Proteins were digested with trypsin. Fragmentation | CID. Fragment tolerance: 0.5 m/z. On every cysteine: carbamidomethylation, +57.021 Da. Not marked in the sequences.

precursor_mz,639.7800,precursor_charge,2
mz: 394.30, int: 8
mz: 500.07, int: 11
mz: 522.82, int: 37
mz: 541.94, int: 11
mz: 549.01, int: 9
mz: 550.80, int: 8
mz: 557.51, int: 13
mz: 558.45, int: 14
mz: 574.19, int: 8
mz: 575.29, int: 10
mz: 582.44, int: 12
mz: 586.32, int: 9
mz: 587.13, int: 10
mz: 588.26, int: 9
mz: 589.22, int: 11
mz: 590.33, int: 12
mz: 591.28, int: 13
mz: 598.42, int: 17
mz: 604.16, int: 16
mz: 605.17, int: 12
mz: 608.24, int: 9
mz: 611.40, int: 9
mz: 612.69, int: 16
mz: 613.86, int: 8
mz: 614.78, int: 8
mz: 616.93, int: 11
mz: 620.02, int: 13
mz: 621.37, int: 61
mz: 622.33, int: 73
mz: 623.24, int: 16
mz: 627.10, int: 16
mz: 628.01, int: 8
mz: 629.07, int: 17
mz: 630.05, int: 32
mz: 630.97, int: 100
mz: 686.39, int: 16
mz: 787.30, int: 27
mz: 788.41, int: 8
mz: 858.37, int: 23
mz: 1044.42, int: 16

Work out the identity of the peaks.
394.30: y7^2 | 500.07: y4 | 522.82: y10^2 | 558.45: y11^2 | 575.29: b6-H2O | 630.97: precursor-H2O^2 | 686.39: y6 | 787.30: y7 | 788.41: y7 13C | 858.37: y8 | 1044.42: y10

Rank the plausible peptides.
1. YAGEATGEHMGR [high]